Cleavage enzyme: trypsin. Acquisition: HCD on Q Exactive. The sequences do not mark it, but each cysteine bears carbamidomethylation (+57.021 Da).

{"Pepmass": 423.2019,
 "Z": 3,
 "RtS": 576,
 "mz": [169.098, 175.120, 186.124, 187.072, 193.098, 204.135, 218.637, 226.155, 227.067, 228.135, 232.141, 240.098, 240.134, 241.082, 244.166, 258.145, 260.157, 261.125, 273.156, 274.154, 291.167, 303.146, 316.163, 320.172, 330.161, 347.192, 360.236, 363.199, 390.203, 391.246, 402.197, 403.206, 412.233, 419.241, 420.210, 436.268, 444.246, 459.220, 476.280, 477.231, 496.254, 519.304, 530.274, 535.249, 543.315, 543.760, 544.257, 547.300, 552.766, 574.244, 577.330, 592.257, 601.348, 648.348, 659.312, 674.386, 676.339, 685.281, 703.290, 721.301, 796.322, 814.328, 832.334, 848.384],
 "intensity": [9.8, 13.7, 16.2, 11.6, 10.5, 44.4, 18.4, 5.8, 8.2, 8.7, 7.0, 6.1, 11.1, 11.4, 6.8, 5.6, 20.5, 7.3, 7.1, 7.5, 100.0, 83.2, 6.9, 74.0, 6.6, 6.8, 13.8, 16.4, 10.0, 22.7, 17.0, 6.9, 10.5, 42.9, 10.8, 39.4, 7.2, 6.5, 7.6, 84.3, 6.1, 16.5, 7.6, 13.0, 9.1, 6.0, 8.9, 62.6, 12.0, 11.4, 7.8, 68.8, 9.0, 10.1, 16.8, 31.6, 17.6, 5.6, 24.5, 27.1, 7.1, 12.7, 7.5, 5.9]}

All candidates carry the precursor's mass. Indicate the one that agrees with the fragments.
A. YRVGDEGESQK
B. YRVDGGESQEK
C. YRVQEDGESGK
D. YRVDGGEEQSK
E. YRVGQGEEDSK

Candidate C, YRVQEDGESGK.

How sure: 99%
Ions assigned:
y(2)	204.135
y(3)	291.167
y(4)	420.210
y(5)	477.231
y(6)	592.257
y(7)	721.301
y(10)(2+)	552.766
b(2)	320.172
b(3)	419.241
b(4)	547.300
b(4)(2+)	274.154
b(5)	676.339
b(7)	848.384
y(2)-H2O	186.124
y(3)-H2O	273.156
y(4)-H2O	402.197
y(5)-H2O	459.220
y(6)-H2O	574.244
y(7)-H2O	703.290
y(8)-NH3	832.334
y(10)-H2O(2+)	543.760
y(10)-NH3(2+)	544.257
b(2)-NH3	303.146
b(4)-NH3	530.274
b(5)-NH3	659.312
b(5)-NH3(2+)	330.161
a(3)	391.246
a(4)	519.304
a(5)	648.348
GE internal	187.072
VQ internal	228.135